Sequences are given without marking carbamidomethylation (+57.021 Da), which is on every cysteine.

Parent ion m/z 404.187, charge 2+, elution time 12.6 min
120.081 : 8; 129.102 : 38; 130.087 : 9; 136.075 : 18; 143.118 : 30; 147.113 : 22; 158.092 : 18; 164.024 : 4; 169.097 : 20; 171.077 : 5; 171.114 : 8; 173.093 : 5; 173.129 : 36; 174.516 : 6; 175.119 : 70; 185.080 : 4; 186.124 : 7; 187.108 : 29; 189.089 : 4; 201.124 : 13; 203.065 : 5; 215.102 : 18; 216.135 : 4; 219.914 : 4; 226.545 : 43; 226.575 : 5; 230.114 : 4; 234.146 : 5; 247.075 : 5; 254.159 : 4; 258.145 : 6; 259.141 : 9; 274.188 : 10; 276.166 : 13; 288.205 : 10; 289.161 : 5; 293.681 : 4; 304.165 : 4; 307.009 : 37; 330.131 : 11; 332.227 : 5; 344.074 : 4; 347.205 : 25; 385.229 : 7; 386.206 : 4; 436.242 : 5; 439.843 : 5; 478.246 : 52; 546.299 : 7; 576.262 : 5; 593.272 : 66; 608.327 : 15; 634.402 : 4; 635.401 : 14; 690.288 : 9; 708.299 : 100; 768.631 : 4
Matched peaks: 708.299 (y6), 175.119 (y1), 593.272 (y5), 478.246 (y4), 187.108 (a2), 347.205 (y3), 215.102 (b2), 158.092 (y1-NH3), 276.166 (y2), 330.131 (b3), 259.141 (y2-NH3), 690.288 (y6-H2O), 247.075 (internal-DM), 173.093 (internal-AT)
Candidates, best first:
* VDDMATR (prob. 99%)
PTMs: none
Elemental formula: C31H54N10O13S
Calculated monoisotopic mass: 806.3593 Da
Backbone bonds with an ion: 6 of 6
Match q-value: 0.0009
Precursor neutral mass: 806.359 Da
Stretches of unproven order: none

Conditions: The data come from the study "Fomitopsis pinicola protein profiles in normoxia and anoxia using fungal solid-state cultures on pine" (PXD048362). Sample: Fomitopsis pinicola. Cleavage enzyme: trypsin. Analysis was carried out on Orbitrap Exploris 480.